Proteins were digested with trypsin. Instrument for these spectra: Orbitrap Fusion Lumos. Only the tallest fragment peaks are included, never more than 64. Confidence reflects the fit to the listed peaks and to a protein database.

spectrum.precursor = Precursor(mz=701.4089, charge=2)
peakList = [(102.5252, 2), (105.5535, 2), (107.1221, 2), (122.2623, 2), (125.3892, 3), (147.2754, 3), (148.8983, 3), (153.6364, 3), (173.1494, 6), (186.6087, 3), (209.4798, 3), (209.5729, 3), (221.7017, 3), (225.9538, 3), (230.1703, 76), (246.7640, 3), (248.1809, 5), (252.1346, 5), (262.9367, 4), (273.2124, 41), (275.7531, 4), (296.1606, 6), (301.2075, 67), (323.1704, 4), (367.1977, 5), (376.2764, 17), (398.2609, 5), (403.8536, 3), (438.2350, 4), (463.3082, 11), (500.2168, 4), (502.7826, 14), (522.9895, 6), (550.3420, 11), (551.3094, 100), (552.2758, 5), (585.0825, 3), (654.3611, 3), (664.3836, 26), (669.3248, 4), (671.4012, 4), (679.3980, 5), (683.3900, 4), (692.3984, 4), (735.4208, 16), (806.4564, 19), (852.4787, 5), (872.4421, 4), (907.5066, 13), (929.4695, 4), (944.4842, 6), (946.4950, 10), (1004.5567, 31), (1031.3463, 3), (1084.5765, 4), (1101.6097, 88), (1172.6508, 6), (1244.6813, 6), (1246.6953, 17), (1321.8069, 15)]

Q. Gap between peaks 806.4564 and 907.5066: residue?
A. A gap of 101.0502 fits threonine (T), residue mass 101.0477.

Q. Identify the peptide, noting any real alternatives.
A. (+229.16)-APPTAANSSK(+229.16)
Conf.: confident, 99%

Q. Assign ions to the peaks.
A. 230.17 -> tag ion | 273.21 -> a1 | 296.16 -> int(PPT) | 301.21 -> b1 | 367.20 -> int(PPTA) | 376.28 -> y1 | 398.26 -> b2 | 438.24 -> int(PPTAA) | 463.31 -> y2 | 502.78 -> y8²⁺ | 550.34 -> y3 | 551.31 -> y9²⁺ | 552.28 -> int(PPTAAN) | 664.38 -> y4 | 692.40 -> prec-H2O²⁺ | 735.42 -> y5 | 806.46 -> y6 | 852.48 -> b7 | 907.51 -> y7 | 1004.56 -> y8 | 1084.58 -> y9-NH3 | 1101.61 -> y9

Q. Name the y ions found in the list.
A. y1, y2, y3, y4, y5, y6, y7, y8 and y9.

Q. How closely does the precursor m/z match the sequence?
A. The error is +0.2 ppm relative to the theoretical m/z of 701.4087.

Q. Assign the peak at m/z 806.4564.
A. The peak at m/z 806.4564 comes from y6, that is, the last 6 residues (AANSSK), charge 1+.